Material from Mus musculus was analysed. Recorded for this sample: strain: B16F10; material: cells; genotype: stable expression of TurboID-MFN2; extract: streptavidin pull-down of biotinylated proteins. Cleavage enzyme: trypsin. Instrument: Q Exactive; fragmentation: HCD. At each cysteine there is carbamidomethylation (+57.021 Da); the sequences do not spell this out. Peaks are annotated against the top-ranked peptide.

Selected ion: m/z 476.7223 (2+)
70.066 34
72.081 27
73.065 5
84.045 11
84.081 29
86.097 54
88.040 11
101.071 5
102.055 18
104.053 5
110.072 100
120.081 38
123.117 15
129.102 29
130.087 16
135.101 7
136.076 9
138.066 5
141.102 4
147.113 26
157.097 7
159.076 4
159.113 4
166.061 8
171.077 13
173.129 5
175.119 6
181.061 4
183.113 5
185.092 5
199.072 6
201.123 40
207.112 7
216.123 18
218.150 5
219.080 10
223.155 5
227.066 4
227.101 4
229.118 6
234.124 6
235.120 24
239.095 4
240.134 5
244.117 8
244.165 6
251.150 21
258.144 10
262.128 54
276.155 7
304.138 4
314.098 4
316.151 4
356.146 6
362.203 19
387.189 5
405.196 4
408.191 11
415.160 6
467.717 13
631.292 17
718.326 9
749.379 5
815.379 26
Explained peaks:
- 110.072: immonium H
- 70.066: immonium P
- 129.102: y1-H2O
- 84.081: immonium K-NH3
- 147.113: y1
- 815.379: y7
- 235.120: b2
- 102.055: immonium E
- 631.292: y5
- 130.087: y1-NH3
- 467.717: prec-H2O++
- 408.191: y7++
- 84.045: immonium E-H2O
- 258.144: y2-H2O
- 718.326: y6
- 276.155: y2
- 356.146: int(PEE)
- 387.189: y3-H2O
- 405.196: y3
- 304.138: b3-H2O
- 316.151: y5++
Top candidate: HPSPEEEK
Certainty: secure
Close rivals: none
PTMs: none
Elemental formula: C40H61N11O16
Precursor error: +0.3 ppm
Share of listed intensity explained: 45%
Bond coverage: 6 of 7
From protein: Small ribosomal subunit protein eS27 (Rps27, Q6ZWU9)
Residues: 9-16
Taxon: Mus musculus
Neutral mass: 951.430 Da